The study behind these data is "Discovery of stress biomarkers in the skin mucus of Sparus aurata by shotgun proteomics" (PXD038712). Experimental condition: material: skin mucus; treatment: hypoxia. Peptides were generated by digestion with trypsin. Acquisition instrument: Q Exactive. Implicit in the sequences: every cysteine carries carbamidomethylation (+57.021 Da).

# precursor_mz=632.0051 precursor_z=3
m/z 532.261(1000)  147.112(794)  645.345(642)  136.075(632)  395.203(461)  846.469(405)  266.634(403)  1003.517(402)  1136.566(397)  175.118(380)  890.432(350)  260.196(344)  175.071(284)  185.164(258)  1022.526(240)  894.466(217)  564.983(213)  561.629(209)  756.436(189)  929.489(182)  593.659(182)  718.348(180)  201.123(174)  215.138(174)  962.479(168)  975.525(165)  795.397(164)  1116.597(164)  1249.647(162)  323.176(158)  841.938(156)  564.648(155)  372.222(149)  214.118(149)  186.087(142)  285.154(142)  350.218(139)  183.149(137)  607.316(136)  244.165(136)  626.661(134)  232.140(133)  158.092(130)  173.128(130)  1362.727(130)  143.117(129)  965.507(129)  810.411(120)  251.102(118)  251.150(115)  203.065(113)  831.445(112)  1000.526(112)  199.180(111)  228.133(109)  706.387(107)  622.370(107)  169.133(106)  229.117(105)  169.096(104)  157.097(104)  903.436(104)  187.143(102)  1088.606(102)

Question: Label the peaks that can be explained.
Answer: y1 +R 175.118 | y2 +G 232.140 | y3 +Y 395.203 | y4 +H 532.261 | y4^2+ 266.634 | y5 +L 645.345 | y5^2+ 323.176 | y8 +GNL 929.489 | y9 +A 1000.526 | y15^2+ 846.469 | y15^3+ 564.648 | y16^3+ +S 593.659 | b2 +DS 203.065 | b5^2+ +PLR 285.154 | b7 +PE 795.397 | b8 +V 894.466 | b9 +A 965.507 | b10 +G 1022.526 | b11 +N 1136.566 | b12 +L 1249.647 | b13 +L 1362.727 | y1-17 158.092 | a2 175.071 | internal-EV-28 201.123 | internal-NL 228.133 | internal-EV 229.117 | internal-LH 251.150 | Imm-Y 136.075 | y15^3+ isotope 564.983

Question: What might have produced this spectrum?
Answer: DSPLRPEVAGNLLHYGR
Estimated probability: 99%